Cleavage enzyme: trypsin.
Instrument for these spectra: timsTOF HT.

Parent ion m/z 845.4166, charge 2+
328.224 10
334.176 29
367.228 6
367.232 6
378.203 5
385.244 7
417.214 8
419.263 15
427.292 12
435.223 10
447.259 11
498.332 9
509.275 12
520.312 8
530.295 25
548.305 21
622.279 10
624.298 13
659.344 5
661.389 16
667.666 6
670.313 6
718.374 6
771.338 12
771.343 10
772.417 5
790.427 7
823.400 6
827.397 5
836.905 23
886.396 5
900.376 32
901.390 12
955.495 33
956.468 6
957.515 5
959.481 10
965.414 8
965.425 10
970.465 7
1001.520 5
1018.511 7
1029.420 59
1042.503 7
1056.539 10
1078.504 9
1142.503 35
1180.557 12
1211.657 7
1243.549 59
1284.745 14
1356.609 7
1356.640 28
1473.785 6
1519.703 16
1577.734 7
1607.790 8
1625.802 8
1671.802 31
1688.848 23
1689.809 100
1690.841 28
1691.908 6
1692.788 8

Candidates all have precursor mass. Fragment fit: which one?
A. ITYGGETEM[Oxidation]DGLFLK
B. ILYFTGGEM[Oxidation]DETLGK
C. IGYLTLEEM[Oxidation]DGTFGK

Choose C, IGYLTLEEM[Oxidation]DGTFGK. Matched b and y ion counts: 2 for A, 0 for B and 15 for C.

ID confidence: probable
Peak assignments: 509.275 is y5 | 624.298 is y6 | 771.338 is y7 | 900.376 is y8 | 1029.420 is y9 | 1142.503 is y10 | 1243.549 is y11 | 622.279 is y11 2+ | 1356.640 is y12 | 1519.703 is y13 | 334.176 is b3 | 447.259 is b4 | 548.305 is b5 | 661.389 is b6 | 790.427 is b7 | 435.223 is y4-NH3 | 965.425 is y9-CH4SO | 1078.504 is y10-CH4SO | 670.313 is y12-NH3 2+ | 530.295 is b5-H2O | 772.417 is b7-H2O | 419.263 is a4 | 520.312 is a5 | 836.905 is p-NH3 2+ | 1689.809 is p | 328.224 is int. LTL | 378.203 is int. YLT